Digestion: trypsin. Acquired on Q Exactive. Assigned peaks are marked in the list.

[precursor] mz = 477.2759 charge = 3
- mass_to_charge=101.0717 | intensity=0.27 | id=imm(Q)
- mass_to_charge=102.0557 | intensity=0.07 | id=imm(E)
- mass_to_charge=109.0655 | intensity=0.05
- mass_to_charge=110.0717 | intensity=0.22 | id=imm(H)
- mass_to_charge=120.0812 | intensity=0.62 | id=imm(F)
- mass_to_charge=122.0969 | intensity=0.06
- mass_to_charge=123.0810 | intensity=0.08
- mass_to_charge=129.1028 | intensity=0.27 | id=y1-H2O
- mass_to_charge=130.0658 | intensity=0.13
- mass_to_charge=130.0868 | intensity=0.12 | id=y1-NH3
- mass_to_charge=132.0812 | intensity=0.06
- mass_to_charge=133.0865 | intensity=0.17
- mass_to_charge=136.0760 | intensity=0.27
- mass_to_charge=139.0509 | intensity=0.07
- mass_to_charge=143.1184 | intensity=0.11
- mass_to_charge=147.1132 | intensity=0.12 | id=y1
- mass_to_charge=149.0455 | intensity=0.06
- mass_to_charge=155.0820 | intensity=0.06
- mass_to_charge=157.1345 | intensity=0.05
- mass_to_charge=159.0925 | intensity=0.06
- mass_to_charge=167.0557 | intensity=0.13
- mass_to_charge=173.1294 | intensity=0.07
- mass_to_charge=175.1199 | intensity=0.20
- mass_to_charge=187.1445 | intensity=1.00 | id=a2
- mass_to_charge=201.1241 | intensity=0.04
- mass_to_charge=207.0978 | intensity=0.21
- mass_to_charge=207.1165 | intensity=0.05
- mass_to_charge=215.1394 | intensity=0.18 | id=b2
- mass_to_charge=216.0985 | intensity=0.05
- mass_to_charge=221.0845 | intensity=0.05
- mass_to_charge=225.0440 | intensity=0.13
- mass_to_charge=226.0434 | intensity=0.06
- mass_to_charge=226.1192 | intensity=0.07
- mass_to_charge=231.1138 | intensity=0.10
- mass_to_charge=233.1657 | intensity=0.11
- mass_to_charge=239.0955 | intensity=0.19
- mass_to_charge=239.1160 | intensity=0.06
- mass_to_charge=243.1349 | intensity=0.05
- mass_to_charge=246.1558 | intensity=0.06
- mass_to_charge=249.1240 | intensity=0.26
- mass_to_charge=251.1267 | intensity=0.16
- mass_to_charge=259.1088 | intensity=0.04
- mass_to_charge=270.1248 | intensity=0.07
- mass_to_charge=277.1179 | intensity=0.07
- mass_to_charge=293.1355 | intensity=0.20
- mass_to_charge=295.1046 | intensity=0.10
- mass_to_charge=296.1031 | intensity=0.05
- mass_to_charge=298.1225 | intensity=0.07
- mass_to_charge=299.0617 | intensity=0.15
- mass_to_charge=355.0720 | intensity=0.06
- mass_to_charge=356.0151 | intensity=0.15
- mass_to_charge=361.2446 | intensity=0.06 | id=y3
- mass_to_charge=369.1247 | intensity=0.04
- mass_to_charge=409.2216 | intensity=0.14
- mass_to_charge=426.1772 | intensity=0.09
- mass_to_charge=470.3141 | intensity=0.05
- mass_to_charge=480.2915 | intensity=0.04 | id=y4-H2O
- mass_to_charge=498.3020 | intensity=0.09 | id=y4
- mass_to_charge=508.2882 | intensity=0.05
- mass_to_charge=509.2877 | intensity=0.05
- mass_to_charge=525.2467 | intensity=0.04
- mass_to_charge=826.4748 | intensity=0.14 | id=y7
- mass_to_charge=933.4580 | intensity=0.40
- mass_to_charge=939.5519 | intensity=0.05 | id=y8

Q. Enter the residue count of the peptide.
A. 12 residues.

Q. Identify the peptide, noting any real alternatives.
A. {"TLEFLSQIHTLK": "99%"}

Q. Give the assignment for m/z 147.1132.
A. mz=147.1132; ion=y1; description=the last residue (K), charge 1+

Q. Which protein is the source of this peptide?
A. Putative Helicase (C-terminal) (NITMOv2_2415, A0A0K2GCZ6), residues 582 to 593.

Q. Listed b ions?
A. b2.